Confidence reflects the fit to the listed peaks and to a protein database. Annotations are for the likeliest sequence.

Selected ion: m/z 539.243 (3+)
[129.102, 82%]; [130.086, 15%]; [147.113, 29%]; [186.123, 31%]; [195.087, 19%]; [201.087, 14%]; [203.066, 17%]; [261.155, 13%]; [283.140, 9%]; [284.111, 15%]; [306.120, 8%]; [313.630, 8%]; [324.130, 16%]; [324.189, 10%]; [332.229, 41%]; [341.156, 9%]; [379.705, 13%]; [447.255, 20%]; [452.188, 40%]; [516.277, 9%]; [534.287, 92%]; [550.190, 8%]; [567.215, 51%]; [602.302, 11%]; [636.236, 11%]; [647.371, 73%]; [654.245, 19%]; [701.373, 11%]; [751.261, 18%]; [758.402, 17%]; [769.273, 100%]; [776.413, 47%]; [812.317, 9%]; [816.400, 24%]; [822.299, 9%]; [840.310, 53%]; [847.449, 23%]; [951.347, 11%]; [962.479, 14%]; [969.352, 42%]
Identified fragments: 147.11: y1 +K, 332.23: y3 +GK, 447.26: y4 +D, 534.29: y5 +S, 647.37: y6 +L, 324.19: y6(2+), 776.41: y7 +E, 847.45: y8 +A, 962.48: y9 +D, 195.09: b2 +HG, 324.13: b3 +E, 452.19: b4 +Q, 567.22: b5 +D, 284.11: b5(2+), 654.25: b6 +S, 769.27: b7 +D, 840.31: b8 +A, 969.35: b9 +E, 129.10: y1-H2O, 130.09: y1-NH3, 516.28: y5-H2O, 758.40: y7-H2O, 379.71: y7-H2O(2+), 306.12: b3-H2O, 550.19: b5-NH3, 636.24: b6-H2O, 751.26: b7-H2O, 822.30: b8-H2O, 951.35: b9-H2O, 812.32: a8, 186.12: internal GK, 201.09: internal AE, 203.07: internal DS
Top candidate: HGEQDSDAELSDGKK
Confidence: confident, 99%
Calculated monoisotopic mass: 1614.7122 Da
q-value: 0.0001
Observed mass: 1614.707 Da

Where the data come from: organism=Marchantia polymorpha. Protein cleavage by trypsin. MS instrument: Orbitrap Exploris 480 | fragmentation: HCD.